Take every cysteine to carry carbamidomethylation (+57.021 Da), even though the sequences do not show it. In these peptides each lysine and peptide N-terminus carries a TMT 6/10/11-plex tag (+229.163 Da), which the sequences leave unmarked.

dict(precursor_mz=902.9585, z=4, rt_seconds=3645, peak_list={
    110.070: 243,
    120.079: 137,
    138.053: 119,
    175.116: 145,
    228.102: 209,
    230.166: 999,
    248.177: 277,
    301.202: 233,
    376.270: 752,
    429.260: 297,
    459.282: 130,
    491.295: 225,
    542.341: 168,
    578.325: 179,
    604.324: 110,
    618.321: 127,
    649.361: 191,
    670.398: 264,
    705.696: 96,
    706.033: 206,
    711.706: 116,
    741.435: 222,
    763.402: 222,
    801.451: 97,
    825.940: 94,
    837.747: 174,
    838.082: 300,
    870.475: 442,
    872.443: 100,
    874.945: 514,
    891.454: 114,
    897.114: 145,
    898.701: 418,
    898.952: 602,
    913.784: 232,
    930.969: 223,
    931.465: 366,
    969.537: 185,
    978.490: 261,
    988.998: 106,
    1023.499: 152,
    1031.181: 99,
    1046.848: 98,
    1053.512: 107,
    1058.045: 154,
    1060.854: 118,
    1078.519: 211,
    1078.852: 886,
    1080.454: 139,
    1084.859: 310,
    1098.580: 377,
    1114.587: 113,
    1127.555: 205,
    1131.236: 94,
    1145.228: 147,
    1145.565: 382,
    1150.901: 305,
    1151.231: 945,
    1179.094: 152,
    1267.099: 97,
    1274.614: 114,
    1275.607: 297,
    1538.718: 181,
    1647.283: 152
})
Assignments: immonium H at 110.070; tag ion at 230.166; b1 at 301.202; y1 at 376.270; b2 at 429.260; y2 at 491.295; b3 at 542.341; y3 at 578.325; b9++ at 618.321; y4 at 649.361; b4 at 670.398; b5 at 741.435; y5 at 763.402; y19+++ at 837.747; y19+++ isotope at 838.082; b6 at 870.475; b13++ at 874.945; y6 at 891.454; precursor-NH3++++ at 898.701; precursor-NH3++++ isotope at 898.952; y21+++ at 913.784; y14++ at 930.969; y14++ isotope at 931.465; b7 at 969.537; y7 at 978.490; b16-NH3++ at 1058.045; y25+++ at 1060.854; b26+++ at 1078.519; b8 at 1098.580; b17-NH3++ at 1114.587
ID: AQLQAEVEHLREDNLRLQEESQNASDK (confidence 99%)
Molecular formula: C145[13C]8H252N44[15N]2O54; Calculated mass: 3607.8596 Da; Precursor mass error: -15.1 ppm; Intensity explained: 56%; Cleavages seen: 17 of 26; Protein: Signal-induced proliferation-associated 1-like protein 1 (Sipa1l1, Q8C0T5); Location: 1741-1767; Organism: Mus musculus; Observed mass: 3607.805 Da; Stretches of unproven order: L10-D13, N14-E20

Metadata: The sample was obtained from Mus musculus. Sample conditions: run type: fraction series; material: striatum; mixed conditions: vehicle + L-dopa and sitagliptin + L-dopa; fraction: fraction 07. Peptides were produced with trypsin as the protease. MS/MS on Orbitrap Exploris 240, fragmentation by HCD.